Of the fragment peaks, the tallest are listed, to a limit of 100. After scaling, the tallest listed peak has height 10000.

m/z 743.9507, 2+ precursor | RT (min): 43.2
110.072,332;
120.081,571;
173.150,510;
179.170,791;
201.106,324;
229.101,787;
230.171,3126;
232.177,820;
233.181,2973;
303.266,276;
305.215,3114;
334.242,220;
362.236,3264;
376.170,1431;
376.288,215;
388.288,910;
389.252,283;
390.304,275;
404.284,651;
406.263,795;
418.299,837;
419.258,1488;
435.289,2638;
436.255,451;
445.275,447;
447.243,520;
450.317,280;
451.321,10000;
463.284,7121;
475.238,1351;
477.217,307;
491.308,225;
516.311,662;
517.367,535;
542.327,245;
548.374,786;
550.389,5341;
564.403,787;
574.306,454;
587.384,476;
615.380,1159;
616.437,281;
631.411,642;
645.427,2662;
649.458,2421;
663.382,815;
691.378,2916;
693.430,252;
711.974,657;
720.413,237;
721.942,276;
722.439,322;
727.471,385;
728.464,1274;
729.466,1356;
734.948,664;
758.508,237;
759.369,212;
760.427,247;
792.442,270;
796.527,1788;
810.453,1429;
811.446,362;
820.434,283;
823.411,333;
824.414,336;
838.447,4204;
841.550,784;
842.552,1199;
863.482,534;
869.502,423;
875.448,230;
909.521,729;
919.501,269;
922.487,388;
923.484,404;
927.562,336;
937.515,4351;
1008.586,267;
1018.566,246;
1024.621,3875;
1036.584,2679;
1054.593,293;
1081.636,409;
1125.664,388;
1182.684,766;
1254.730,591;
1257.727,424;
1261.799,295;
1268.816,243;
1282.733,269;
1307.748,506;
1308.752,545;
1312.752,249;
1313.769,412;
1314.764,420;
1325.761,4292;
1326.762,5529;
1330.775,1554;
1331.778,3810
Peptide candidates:
1. (tmtpro)-GTPMFVVK(tmtpro) (confidence 99%)
PTMs: a TMTpro tag on the N-terminus and a TMTpro tag on K8; Chemical formula: C57[13C]14H117N11[15N]4O16S; Mass error: -0.4 ppm; Cleavages seen: 7 of 7; Protein match: Elongation factor 2 (EEF2, P13639); Measured neutral mass: 1485.887 Da; Peptide ends: one end was not made by the enzyme
Explained peaks: y1 (451.321), y2 (550.389), y3 (649.458), y4 (796.527), y5 (927.562), y6 (1024.621), y7 (1125.664), b1 (362.236), b2 (463.284), b4 (691.378), b5 (838.447), b6 (937.515), b7 (1036.584), b2-H2O (445.275), b3-H2O (542.327), b5-H2O (820.434), b6-H2O (919.501), b7-H2O (1018.566), a1 (334.242), a2 (435.289), a4 (663.382), a5 (810.453), a6 (909.521), a7 (1008.586), p-H2O²⁺ (734.948), internal PM-CO (201.106), internal PM (229.101), internal PMF (376.170), internal PMFV (475.238), internal TPMF (477.217), internal PMFVV (574.306), imm F (120.081), whole tag (305.215)

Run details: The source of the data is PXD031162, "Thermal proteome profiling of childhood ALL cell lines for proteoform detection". This one is from Homo sapiens. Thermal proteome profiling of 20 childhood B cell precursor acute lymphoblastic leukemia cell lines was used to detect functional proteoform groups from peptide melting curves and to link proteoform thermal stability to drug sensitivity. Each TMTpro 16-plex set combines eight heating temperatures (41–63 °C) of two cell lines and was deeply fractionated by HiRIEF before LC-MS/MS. Recorded for this sample: material: cells; health: childhood B cell precursor acute lymphoblastic leukemia; extract: soluble protein after heat treatment; fraction: 56. Digested with trypsin. MS instrument: Q Exactive HF | fragmentation: HCD.